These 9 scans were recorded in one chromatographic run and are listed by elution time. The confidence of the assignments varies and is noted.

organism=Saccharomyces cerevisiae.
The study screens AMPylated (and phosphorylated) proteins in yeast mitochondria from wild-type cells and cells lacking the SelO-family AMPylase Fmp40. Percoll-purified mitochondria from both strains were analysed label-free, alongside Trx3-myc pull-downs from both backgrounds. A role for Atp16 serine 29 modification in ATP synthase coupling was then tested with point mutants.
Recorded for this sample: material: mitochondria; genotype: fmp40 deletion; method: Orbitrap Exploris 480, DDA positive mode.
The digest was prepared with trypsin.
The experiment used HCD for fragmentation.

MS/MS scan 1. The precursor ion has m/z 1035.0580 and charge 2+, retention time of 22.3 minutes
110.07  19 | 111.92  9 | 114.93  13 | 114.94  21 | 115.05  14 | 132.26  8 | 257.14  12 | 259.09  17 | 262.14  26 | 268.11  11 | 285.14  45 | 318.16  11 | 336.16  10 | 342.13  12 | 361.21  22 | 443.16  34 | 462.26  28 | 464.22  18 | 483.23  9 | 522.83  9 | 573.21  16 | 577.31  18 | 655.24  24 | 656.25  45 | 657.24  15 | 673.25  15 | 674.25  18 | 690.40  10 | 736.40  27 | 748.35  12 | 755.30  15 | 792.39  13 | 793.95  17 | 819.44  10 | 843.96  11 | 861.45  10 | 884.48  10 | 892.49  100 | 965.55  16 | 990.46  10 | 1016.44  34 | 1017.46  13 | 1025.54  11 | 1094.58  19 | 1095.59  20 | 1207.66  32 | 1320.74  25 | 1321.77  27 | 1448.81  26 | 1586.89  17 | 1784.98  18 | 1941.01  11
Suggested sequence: FHPTHQIIETKPSTLYR via the M+1 peak 0.99
Backbone bonds with an ion: 9 of 16
Neutral mass: 2068.101 Da (M+1 peak)
Order not fixed by the main ion series: F1-H2, T10-K11, P12-R17
Interpreted peaks: imm H = 110.07; a2 = 257.14; b2 = 285.14; internal-PTHQ = 464.22; b4 = 483.23; internal-PTHQI = 577.31; internal-PTHQII = 690.40; y6 = 736.40; b6 = 748.35; y14 2+ = 843.96; y15 2+ = 892.49; y8 = 965.55; prec-H2O 2+ = 1025.54; y9 = 1094.58; y9 isotope = 1095.59; y10 = 1207.66; y11 = 1320.74; y12 = 1448.81

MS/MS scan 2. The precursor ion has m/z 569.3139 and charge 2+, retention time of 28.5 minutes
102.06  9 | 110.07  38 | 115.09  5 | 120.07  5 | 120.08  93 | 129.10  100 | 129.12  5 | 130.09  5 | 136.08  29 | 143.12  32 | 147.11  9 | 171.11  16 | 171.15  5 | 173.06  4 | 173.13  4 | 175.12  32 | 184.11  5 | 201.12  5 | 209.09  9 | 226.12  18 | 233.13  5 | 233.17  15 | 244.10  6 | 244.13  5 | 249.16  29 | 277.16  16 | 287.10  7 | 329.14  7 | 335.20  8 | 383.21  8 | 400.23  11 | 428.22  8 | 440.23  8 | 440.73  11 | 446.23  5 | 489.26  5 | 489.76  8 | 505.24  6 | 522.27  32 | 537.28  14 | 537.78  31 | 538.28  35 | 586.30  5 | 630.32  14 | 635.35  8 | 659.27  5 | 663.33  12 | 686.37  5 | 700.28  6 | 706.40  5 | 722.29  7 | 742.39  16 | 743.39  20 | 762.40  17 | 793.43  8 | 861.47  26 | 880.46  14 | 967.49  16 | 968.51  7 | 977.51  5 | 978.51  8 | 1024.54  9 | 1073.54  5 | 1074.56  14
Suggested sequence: IYVVNDVTSK 0.95
Backbone bonds with an ion: 6 of 9
Neutral mass: 1136.613 Da
Order not fixed by the main ion series: N5-V7, T8-S9
Interpreted peaks: y1-H2O = 129.10; y1-NH3 = 130.09; imm Y = 136.08; y1 = 147.11; a2 = 249.16; b2 = 277.16; y3 = 335.20; y6 = 663.33; y7 = 762.40; y8 = 861.47; y9 = 1024.54

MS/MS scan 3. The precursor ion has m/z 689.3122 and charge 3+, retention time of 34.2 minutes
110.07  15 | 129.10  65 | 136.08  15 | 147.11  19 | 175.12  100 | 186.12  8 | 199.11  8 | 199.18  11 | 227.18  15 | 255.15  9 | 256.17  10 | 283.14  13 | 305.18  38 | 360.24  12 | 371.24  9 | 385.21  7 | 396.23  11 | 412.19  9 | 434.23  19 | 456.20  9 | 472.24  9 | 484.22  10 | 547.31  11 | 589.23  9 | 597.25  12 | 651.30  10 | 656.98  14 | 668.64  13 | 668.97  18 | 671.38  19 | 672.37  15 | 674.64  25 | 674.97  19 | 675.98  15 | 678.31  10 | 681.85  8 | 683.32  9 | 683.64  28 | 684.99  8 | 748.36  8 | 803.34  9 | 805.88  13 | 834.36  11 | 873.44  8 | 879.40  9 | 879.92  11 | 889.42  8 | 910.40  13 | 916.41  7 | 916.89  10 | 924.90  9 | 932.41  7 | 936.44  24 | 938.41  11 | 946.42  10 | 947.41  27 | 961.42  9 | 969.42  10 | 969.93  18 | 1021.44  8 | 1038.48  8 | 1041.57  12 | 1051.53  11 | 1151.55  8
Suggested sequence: KGNVTYYEAEATSINPDR plus a calcium ion in place of two protons (+37.947 Da), site not determined 0.30; else none of these 0.70
Neutral mass: 2064.915 Da
Interpreted peaks: imm Y = 136.08; y1 = 175.12; b2 = 186.12; b3-NH3 = 283.14; y4-NH3 = 484.22; b10 2+ = 597.25; prec-H2O 3+ = 683.32; prec-NH3 3+ = 683.64; y14 2+ = 834.36; y8 = 873.44; y16-NH3 2+ = 932.41; b17 2+ = 946.42; y17 2+ = 969.42; y17 2+ isotope = 969.93

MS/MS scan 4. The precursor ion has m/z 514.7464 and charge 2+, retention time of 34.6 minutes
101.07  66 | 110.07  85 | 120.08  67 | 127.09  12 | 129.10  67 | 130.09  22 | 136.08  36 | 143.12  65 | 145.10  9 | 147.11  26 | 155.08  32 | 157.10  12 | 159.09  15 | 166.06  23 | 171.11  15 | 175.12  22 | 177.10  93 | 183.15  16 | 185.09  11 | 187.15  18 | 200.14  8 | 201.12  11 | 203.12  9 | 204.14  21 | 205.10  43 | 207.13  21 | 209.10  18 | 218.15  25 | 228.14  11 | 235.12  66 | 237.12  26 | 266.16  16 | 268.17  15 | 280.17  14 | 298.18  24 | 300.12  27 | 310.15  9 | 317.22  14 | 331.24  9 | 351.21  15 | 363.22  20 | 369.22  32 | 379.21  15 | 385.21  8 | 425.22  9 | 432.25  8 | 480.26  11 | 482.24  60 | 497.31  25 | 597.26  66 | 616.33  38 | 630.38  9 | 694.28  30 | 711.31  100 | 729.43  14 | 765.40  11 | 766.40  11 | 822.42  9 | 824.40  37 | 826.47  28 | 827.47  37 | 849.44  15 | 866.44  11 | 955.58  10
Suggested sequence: GFLNN(+0.98)GSYR 0.99
Backbone bonds with an ion: 6 of 8
Neutral mass: 1027.478 Da
Order not fixed by the main ion series: G1-F2, S7-Y8
Interpreted peaks: imm F = 120.08; imm Y = 136.08; y1 = 175.12; a2 = 177.10; b2 = 205.10; y3 = 425.22; y4 = 482.24; y5 = 597.26; y6-NH3 = 694.28; y6 = 711.31; y7 = 824.40

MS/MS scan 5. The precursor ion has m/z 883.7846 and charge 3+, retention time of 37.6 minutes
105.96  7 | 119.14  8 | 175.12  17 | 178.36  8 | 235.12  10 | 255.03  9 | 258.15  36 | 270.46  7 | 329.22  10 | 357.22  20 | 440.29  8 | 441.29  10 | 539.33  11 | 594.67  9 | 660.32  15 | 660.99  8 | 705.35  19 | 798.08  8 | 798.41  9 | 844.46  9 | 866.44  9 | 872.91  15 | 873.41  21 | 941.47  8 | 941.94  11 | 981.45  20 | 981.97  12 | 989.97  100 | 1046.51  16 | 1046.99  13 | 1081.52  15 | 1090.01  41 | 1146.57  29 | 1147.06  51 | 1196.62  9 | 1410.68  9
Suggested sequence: SGLVLSLPHGYDGQGPEHSSGRLER via the M+1 peak 0.90
Backbone bonds with an ion: 8 of 24
Neutral mass: 2648.332 Da (M+1 peak)
Order not fixed by the main ion series: S1-L3, P8-H9, G10-D12, G13-E24
Interpreted peaks: y1 = 175.12; b3 = 258.15; a4 = 329.22; b4 = 357.22; b6-H2O = 539.33; y13 2+ = 705.35; y16 2+ = 872.91; y16 2+ isotope = 873.41; y18-NH3 2+ = 981.45; y18 2+ = 989.97; y19 2+ = 1046.51; y20-NH3 2+ = 1081.52; y20 2+ = 1090.01; y21 2+ = 1146.57; y21 2+ isotope = 1147.06

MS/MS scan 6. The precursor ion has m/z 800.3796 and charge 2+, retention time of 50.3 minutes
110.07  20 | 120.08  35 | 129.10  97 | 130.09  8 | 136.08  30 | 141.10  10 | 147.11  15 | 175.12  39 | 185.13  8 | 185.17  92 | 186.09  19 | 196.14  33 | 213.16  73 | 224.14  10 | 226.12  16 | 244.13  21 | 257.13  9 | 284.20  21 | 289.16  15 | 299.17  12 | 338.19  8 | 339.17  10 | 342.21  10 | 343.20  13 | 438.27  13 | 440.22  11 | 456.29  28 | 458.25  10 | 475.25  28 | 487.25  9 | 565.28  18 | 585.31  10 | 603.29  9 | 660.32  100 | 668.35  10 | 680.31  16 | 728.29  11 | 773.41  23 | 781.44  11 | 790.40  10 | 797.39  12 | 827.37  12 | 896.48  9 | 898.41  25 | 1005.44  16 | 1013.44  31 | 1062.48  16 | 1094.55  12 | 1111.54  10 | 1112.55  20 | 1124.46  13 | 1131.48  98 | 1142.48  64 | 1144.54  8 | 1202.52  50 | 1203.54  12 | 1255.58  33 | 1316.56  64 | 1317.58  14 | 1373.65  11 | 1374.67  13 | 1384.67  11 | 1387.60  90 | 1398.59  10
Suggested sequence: VDKIEDAFDEFNR via the M+2 peak 0.90
Backbone bonds with an ion: 9 of 12
Neutral mass: 1598.745 Da (M+2 peak)
Order not fixed by the main ion series: V1-K3, E10-F11
Interpreted peaks: imm F = 120.08; y1 = 175.12; y2 = 289.16; b3 = 343.20; b4-H2O = 438.27; b4 = 456.29; y4 = 565.28; y5 = 680.31; prec-H2O 2+ = 790.40; y6 = 827.37; y7 = 898.41; y8 = 1013.44; y9-H2O = 1124.46; y9 = 1142.48; b10-H2O = 1144.54; y10 = 1255.58

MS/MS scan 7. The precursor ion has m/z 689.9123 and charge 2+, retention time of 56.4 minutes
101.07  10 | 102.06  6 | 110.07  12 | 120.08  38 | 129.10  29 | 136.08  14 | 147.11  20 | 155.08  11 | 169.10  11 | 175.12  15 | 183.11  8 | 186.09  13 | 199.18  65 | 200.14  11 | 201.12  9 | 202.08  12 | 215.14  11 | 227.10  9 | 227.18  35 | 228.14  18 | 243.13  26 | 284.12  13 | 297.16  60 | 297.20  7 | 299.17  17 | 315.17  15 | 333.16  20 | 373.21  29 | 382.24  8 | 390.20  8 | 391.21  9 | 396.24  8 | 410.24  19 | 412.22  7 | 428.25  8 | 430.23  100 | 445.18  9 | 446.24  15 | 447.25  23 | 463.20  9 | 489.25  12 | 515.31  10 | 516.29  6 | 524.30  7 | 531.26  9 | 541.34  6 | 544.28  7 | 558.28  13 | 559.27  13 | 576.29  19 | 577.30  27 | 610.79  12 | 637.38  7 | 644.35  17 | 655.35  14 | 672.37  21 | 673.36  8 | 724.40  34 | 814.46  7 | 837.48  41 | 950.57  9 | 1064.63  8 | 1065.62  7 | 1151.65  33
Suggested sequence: LLSNLLSTFNKK via the M+1 peak 0.99
Backbone bonds with an ion: 6 of 11
Neutral mass: 1377.810 Da (M+1 peak)
Order not fixed by the main ion series: S3-N4, T8-K11
Interpreted peaks: imm F = 120.08; y1-H2O = 129.10; y1 = 147.11; a2 = 199.18; b2 = 227.18; internal-LSN-H2O = 297.16; internal-LSN = 315.17; b4-H2O = 410.24; b4 = 428.25; b5 = 541.34; y5 = 637.38; y6 = 724.40; y7 = 837.48; y8 = 950.57; y10 = 1151.65

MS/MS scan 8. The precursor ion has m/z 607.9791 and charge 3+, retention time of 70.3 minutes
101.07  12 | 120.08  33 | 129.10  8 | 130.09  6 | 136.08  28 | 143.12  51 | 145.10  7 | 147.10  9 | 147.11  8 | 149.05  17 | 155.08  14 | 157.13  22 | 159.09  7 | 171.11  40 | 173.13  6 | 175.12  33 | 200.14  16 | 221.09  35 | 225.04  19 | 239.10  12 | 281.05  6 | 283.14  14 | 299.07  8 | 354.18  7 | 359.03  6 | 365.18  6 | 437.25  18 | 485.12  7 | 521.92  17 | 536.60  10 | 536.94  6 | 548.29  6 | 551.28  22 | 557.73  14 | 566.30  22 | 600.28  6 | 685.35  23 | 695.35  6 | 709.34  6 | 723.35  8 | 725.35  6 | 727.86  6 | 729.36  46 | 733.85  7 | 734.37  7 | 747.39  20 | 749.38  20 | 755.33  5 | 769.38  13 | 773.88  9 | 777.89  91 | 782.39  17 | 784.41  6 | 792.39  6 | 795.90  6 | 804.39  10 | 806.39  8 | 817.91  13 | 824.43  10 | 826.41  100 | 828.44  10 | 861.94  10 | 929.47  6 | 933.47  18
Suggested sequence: not identified
Neutral mass: 1820.915 Da

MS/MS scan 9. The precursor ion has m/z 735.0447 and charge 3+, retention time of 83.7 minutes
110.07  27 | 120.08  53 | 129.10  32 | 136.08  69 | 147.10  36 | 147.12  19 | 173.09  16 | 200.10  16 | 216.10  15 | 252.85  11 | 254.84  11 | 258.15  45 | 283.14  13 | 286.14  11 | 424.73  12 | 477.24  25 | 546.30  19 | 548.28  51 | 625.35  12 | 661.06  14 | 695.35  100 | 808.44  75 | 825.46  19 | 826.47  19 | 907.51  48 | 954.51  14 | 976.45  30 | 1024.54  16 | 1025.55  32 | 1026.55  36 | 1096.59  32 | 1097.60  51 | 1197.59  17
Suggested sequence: LM(+15.99)TALLSDDYGVVLFATSNR via the M+1 peak 0.90
Backbone bonds with an ion: 6 of 19
Neutral mass: 2202.112 Da (M+1 peak)
Order not fixed by the main ion series: L1-L5, L6-V12, T17-R20
Interpreted peaks: imm F = 120.08; imm Y = 136.08; internal-TA = 173.09; y4 = 477.24; b5 = 546.30; y5 = 548.28; y6 = 695.35; y7 = 808.44; y8 = 907.51